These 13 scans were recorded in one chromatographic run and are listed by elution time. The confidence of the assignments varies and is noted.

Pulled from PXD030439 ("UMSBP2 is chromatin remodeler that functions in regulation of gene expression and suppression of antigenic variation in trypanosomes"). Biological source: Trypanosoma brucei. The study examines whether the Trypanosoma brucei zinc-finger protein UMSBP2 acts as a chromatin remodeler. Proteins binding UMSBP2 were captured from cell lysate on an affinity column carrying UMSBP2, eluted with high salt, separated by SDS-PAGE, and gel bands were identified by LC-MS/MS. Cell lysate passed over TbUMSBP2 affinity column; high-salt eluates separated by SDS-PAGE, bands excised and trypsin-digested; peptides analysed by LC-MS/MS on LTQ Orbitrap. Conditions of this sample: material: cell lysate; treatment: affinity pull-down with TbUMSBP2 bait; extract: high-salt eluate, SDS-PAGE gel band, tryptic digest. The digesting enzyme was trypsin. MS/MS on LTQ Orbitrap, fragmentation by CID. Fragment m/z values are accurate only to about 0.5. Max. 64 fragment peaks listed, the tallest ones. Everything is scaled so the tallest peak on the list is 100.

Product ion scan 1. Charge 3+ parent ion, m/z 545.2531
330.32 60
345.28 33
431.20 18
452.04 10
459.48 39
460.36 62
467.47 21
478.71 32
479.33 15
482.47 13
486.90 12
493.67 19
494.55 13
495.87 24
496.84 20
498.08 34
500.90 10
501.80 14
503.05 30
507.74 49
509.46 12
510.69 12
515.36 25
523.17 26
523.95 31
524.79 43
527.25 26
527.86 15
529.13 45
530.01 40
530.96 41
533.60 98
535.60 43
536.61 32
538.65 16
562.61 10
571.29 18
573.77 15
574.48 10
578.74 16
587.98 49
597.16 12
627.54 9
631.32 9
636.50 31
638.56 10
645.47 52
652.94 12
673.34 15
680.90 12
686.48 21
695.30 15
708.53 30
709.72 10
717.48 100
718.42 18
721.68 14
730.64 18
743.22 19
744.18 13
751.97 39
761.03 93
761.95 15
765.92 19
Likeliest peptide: ISYEKEESAVDAVR plus a calcium ion in place of two protons (+37.947 Da), site not determined (0.90)
Peak identities: 330.32 -> b5²⁺, 345.28 -> y3, 459.48 -> b7²⁺, 460.36 -> y4, 503.05 -> b8²⁺, 507.74 -> y13³⁺, 587.98 -> b10²⁺, 645.47 -> b11²⁺, 680.90 -> b12²⁺, 717.48 -> y7 or y12²⁺, 730.64 -> b13²⁺, 761.03 -> y13²⁺

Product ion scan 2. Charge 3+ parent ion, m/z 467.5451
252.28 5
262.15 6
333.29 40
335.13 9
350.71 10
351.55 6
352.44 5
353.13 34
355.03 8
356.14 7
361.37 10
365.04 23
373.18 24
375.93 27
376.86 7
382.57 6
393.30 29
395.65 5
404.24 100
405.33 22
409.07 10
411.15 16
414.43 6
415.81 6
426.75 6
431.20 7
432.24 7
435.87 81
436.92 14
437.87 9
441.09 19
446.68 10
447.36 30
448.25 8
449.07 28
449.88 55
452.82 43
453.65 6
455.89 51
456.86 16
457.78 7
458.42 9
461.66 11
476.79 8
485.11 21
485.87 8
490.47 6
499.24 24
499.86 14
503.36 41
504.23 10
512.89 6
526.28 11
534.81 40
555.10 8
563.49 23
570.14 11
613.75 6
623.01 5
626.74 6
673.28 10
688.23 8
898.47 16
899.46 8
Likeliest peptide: C[Carbamidomethyl]DTIAEGIVAASR + a calcium ion in place of two protons (+37.947 Da) (site open) (0.90)
Peak identities: 252.28 -> y5²⁺, 262.15 -> y2, 333.29 -> y3, 365.04 -> b6²⁺, 393.30 -> b7²⁺, 404.24 -> y4, 405.33 -> y4 iso1, 449.88 -> b8²⁺, 461.66 -> parent-H2O³⁺, 499.24 -> b9²⁺, 503.36 -> y5, 504.23 -> y5 iso1, 512.89 -> y10²⁺, 534.81 -> b10²⁺, 563.49 -> y11²⁺, 673.28 -> y7, 898.47 -> b8, 899.46 -> b8 iso1

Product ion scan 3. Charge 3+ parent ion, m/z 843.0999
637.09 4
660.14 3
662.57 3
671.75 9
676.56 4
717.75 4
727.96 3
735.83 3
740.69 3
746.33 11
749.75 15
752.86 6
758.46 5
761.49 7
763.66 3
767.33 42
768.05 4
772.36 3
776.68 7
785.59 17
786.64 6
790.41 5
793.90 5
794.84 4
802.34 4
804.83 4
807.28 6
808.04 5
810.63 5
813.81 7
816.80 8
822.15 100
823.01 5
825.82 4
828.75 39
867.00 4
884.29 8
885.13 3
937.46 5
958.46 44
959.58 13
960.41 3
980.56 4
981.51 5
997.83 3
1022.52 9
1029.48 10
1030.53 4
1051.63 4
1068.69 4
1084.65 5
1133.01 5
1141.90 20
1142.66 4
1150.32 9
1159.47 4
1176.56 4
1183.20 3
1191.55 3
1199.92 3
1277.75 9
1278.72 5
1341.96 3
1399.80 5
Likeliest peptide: VETGVM[Oxidation]KPGDVVTFAPANVTTEVK plus a sodium ion in place of a proton (+21.982 Da), site not determined (0.40)
Peak identities: 749.75 -> b14²⁺, 767.33 -> y22³⁺, 785.59 -> b15²⁺, 790.41 -> y7, 958.46 -> y9, 959.58 -> y9 iso1, 1029.48 -> y10, 1030.53 -> y10 iso1, 1141.90 -> b22²⁺, 1150.32 -> y22²⁺, 1176.56 -> y11, 1277.75 -> y12, 1278.72 -> y12 iso1

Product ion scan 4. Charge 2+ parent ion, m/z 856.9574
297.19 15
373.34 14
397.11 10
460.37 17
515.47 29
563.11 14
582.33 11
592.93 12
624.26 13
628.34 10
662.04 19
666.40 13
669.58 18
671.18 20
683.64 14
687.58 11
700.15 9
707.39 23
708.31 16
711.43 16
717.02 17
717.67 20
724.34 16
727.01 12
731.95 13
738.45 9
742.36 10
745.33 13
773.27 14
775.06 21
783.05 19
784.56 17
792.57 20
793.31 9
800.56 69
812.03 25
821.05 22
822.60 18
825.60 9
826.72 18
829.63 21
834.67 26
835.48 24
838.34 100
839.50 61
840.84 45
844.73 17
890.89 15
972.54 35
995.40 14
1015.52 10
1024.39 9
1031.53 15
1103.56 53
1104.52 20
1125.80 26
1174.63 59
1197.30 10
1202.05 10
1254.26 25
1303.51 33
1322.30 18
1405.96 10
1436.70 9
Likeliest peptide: LPAQEANQC[Propionamide]VQSILK (0.75)
Peak identities: 373.34 -> y3, 460.37 -> y4, 582.33 -> a6, 687.58 -> y6, 707.39 -> b7-NH3 or y12-H2O²⁺, 724.34 -> b7, 800.56 -> y14²⁺, 972.54 -> y8-NH3, 1103.56 -> y9, 1104.52 -> y9 iso1, 1174.63 -> y10, 1303.51 -> y11, 1436.70 -> b13-NH3

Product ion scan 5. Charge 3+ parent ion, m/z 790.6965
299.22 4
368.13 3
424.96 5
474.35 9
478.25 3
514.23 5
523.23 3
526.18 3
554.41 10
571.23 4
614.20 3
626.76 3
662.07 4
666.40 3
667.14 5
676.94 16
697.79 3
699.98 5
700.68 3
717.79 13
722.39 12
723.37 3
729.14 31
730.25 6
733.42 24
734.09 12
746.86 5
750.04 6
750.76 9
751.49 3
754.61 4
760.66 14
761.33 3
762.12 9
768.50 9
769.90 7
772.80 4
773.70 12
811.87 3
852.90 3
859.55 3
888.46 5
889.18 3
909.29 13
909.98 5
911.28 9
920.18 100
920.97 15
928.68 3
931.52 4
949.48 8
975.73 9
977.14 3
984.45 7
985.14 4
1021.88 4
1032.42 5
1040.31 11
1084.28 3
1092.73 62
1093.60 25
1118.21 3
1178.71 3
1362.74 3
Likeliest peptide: SVSEEPFELPDGNVM[Oxidation]QVGNQR and a sodium ion in place of a proton (+21.982 Da), position not fixed by the fragments (0.40)
Peak identities: 424.96 -> y7²⁺, 474.35 -> y4, 554.41 -> b5, 722.39 -> y13²⁺, 762.12 -> b14²⁺, 909.29 -> y16²⁺ or b8-H2O, 975.73 -> y17-H2O²⁺, 984.45 -> y17²⁺, 1040.31 -> y18-H2O²⁺ or b9, 1092.73 -> y19²⁺

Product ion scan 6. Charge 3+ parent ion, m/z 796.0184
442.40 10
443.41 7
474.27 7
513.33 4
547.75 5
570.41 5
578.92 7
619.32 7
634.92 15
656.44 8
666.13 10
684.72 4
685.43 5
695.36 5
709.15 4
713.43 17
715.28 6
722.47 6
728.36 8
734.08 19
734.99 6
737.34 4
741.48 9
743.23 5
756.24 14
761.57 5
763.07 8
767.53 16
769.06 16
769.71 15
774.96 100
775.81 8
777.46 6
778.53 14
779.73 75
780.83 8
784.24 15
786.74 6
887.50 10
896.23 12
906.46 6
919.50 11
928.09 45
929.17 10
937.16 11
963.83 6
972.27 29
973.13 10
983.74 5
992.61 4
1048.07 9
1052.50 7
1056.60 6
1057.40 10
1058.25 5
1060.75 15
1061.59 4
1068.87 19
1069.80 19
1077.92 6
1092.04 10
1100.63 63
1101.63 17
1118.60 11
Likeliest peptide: SVSEEPFELPDGNVM[Oxidation]QVGNQR + a calcium ion in place of two protons (+37.947 Da) (site open) (0.35)
Peak identities: 634.92 -> b11²⁺, 666.13 -> y12²⁺, 722.47 -> y13²⁺, 769.71 -> b14²⁺, 928.09 -> y16²⁺, 992.61 -> y17²⁺, 1056.60 -> b9, 1057.40 -> y18²⁺, 1100.63 -> y19²⁺, 1118.60 -> y10

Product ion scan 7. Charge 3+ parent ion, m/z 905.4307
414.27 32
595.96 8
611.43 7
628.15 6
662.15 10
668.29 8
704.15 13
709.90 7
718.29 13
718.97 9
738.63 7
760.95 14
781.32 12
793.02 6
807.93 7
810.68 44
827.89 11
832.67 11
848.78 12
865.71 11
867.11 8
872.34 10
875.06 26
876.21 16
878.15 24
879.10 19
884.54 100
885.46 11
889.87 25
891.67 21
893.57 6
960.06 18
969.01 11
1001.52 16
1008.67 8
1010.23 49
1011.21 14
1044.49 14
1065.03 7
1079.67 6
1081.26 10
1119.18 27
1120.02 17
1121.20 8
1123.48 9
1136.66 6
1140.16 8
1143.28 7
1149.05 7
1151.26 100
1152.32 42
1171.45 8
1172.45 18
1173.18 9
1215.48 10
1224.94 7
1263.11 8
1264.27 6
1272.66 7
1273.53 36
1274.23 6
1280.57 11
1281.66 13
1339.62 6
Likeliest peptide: AVDSPLITEDQNIPEGHM[Oxidation]ALDIGPK + a calcium ion in place of two protons (+37.947 Da) (site open) (0.40)
Peak identities: 414.27 -> y4, 718.29 -> b13²⁺, 810.68 -> y22³⁺, 867.11 -> y16-H2O²⁺, 1010.23 -> y18²⁺, 1079.67 -> b10, 1123.48 -> y20²⁺, 1151.26 -> b21²⁺, 1171.45 -> y21²⁺, 1215.48 -> y22²⁺, 1272.66 -> y23²⁺, 1280.57 -> y12

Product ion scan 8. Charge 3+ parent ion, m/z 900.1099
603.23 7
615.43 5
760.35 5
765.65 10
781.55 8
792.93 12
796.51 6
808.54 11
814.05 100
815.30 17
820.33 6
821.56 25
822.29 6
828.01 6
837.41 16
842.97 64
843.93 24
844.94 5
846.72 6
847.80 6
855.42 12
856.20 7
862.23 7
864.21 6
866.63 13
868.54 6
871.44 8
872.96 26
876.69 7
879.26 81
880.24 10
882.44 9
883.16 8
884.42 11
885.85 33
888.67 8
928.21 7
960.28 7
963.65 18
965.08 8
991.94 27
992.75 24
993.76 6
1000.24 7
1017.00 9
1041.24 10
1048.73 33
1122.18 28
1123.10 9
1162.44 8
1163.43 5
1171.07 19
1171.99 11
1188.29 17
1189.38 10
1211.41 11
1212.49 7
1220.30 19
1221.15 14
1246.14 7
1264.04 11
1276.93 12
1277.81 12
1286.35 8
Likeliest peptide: TASPVFIGSAEGGM[Oxidation]GIEELAQKQPDK and a sodium ion in place of a proton (+21.982 Da), position not fixed by the fragments (0.40)
Peak identities: 603.23 -> b6, 615.43 -> y5, 796.51 -> y7-H2O, 814.05 -> y23³⁺, 842.97 -> y24³⁺, 866.63 -> y25³⁺, 884.42 -> y16²⁺, 963.65 -> y18²⁺, 991.94 -> y19²⁺, 1048.73 -> y20²⁺, 1122.18 -> y21²⁺, 1220.30 -> y23²⁺, 1264.04 -> y24²⁺, 1276.93 -> b25²⁺

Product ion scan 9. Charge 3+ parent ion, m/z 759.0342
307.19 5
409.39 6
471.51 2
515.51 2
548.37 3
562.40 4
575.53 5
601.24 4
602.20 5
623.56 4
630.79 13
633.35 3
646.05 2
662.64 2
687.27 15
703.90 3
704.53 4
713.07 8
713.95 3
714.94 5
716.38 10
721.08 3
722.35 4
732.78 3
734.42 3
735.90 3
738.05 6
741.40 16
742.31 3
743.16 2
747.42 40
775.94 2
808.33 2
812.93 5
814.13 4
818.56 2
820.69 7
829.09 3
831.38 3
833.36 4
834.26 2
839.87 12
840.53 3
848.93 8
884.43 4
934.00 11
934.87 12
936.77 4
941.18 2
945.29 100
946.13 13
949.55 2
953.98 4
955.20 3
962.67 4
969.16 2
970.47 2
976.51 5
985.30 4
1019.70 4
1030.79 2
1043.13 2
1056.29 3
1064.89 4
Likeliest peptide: ESGLPLHPAQNFEEAAALAC[Carbamidomethyl]K and a sodium ion in place of a proton (+21.982 Da), position not fixed by the fragments (0.90)
Peak identities: 307.19 -> y2, 562.40 -> y5, 630.79 -> y17³⁺, 633.35 -> y6, 716.38 -> b7-H2O or y20³⁺, 734.42 -> b7, 833.36 -> y8, 834.26 -> y8 iso1, 839.87 -> y15²⁺, 945.29 -> y17²⁺

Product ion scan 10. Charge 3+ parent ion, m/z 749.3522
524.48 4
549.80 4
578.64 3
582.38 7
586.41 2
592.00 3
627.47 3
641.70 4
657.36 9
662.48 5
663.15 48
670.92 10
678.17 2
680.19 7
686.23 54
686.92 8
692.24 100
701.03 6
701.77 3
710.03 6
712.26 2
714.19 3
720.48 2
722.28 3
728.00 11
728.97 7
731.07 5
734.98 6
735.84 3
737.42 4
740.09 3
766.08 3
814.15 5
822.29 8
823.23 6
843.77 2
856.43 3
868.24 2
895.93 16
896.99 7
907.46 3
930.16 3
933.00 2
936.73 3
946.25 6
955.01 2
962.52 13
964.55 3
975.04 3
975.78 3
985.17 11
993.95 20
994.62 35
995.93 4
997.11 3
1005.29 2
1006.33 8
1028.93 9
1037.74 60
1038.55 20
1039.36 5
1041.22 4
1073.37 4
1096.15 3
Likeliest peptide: TASPVFIGSAEGGM[Oxidation]GIEELAQK + a calcium ion in place of two protons (+37.947 Da) (site open) (0.40)
Peak identities: 895.93 -> y17²⁺, 985.17 -> y19-H2O²⁺, 993.95 -> y19²⁺, 1028.93 -> y20-NH3²⁺ or y20-H2O²⁺, 1037.74 -> y20²⁺

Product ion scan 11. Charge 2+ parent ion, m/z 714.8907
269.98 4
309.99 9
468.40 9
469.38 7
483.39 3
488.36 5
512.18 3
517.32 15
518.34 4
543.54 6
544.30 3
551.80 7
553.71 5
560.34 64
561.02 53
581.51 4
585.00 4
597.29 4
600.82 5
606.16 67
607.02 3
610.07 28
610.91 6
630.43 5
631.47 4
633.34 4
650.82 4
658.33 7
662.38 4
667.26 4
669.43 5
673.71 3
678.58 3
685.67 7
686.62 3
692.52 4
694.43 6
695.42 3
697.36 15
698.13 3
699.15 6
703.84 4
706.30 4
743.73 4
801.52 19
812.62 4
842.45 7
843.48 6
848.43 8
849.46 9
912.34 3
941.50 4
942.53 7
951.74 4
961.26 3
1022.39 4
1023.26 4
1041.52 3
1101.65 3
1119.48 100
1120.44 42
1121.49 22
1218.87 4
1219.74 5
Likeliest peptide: LPVPC[Propionamide]FNVINGGK (0.90)
Peak identities: 309.99 -> b3, 488.36 -> y5, 560.34 -> y10²⁺, 610.07 -> y11²⁺, 842.45 -> b7, 848.43 -> y8, 941.50 -> b8, 1022.39 -> y9, 1119.48 -> y10, 1120.44 -> y10 iso1

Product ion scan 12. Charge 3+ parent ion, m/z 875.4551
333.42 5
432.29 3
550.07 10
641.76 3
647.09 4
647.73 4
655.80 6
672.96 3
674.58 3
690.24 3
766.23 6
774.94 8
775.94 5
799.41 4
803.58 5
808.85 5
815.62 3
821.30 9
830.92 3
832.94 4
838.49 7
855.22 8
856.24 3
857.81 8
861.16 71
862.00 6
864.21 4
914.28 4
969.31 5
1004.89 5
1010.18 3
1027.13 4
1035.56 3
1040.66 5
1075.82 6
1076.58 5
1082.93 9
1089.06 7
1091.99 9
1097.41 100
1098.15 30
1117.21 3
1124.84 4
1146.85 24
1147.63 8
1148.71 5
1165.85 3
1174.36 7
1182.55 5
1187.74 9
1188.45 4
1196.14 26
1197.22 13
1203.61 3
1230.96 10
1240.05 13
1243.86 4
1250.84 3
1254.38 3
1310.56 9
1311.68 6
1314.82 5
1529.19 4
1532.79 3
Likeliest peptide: unknown

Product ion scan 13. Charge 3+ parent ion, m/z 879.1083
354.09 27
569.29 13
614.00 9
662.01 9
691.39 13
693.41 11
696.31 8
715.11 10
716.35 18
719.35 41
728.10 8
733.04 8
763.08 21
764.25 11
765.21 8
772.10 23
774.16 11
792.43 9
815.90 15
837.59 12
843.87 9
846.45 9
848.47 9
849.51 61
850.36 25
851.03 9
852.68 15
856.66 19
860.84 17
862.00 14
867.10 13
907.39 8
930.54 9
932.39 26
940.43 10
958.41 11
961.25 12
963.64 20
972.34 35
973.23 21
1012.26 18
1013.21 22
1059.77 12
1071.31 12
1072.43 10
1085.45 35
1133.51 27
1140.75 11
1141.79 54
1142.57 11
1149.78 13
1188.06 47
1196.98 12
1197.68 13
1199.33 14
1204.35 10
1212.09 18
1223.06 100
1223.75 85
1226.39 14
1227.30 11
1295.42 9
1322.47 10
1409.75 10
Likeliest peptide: IEQELDTEIKPIPAEVDPELYTA and a sodium ion in place of a proton (+21.982 Da), position not fixed by the fragments (0.90)
Peak identities: 354.09 -> y3, 693.41 -> y6, 907.39 -> y8, 940.43 -> b8-H2O, 958.41 -> b8, 972.34 -> b17²⁺, 1085.45 -> b19²⁺, 1141.79 -> b20²⁺, 1188.06 -> y21-H2O²⁺, 1196.98 -> y21²⁺, 1223.06 -> b21²⁺, 1226.39 -> y11, 1227.30 -> y11 iso1, 1409.75 -> b12